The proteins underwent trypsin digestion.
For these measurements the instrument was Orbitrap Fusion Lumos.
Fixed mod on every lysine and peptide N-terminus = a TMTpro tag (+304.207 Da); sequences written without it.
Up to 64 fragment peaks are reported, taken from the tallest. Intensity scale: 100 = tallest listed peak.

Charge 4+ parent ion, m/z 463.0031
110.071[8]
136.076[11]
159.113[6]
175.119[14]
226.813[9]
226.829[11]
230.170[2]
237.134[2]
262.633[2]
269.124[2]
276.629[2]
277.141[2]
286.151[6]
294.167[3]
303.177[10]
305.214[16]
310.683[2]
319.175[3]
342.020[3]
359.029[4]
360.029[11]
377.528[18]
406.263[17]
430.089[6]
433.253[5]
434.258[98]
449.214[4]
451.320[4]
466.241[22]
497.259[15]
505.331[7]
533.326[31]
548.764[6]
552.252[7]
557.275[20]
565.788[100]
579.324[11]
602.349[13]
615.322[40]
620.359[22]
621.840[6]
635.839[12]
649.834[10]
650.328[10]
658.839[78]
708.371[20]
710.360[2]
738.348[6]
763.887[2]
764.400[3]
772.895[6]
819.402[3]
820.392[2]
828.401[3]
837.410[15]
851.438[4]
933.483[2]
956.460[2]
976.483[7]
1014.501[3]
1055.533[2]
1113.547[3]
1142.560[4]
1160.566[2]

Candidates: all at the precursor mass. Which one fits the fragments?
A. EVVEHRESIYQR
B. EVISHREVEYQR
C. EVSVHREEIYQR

C fits best. How many b and y ions does each candidate match? 9 for A, 7 for B and 15 for C.

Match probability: 99%
Peak annotations: 565.788 y8++, 434.258 b1+, 658.839 y10++, 615.322 y9++, 533.326 b2+, 466.241 y3+, 620.359 b3+, 557.275 y8-NH3++, 708.371 y5+, 377.528 y8+++, 406.263 a1+, 305.214 intact tag, 497.259 y7++, 837.410 y6+, 175.119 y1+, 602.349 b3-H2O+, 635.839 b8++, 136.076 immonium Y, 579.324 y4+, 303.177 y2+, 650.328 y10-NH3++, 649.834 y10-H2O++, 110.071 immonium H, 552.252 int(HREE), 976.483 y7-NH3+, 505.331 a2+, 286.151 y2-NH3+, 449.214 y3-NH3+, 1113.547 y8-NH3+, 819.402 y6-H2O+, 294.167 int(HR), 237.134 int(VH)